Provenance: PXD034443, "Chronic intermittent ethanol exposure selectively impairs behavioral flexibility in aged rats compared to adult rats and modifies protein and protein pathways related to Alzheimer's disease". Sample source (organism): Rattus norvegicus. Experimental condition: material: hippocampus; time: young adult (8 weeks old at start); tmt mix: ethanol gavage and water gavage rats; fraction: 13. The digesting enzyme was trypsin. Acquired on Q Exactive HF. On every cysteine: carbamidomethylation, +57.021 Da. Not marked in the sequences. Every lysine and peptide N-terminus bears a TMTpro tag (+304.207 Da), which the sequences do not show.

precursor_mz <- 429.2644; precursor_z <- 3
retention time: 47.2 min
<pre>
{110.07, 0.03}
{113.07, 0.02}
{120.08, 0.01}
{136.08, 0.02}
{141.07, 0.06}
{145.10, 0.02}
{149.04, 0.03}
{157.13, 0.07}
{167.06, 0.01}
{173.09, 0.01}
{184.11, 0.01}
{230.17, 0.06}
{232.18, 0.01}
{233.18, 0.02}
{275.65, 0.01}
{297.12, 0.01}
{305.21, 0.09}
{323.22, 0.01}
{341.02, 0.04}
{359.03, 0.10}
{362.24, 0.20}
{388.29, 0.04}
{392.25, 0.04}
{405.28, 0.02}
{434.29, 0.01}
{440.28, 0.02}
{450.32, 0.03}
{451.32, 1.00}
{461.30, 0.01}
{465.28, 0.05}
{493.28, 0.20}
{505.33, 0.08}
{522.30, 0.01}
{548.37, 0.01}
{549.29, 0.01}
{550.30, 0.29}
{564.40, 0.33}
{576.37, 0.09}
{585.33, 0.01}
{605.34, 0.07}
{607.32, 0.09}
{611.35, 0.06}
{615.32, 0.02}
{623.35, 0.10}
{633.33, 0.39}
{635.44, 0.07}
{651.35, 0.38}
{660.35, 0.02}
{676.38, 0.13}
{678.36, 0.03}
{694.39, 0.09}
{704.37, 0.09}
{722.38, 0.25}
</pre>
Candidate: GMGTALK (confidence 99%)
Mods: only the fixed ones
Calculated monoisotopic mass: 1284.7721 Da
Share of listed intensity explained: 73%
Species: Rattus norvegicus
Neutral mass: 1284.771 Da
Peaks accounted for: internal TA-CO (145.10), internal TA (173.09), whole tag (305.21), b1 (362.24), y1-NH3 (434.29), y1 (451.32), a2 (465.28), b2 (493.28), a3 (522.30), b3 (550.30), y2 (564.40), a4 (623.35), b4-H2O (633.33), y3 (635.44), b4 (651.35), a5 (694.39), b5-H2O (704.37), b5 (722.38)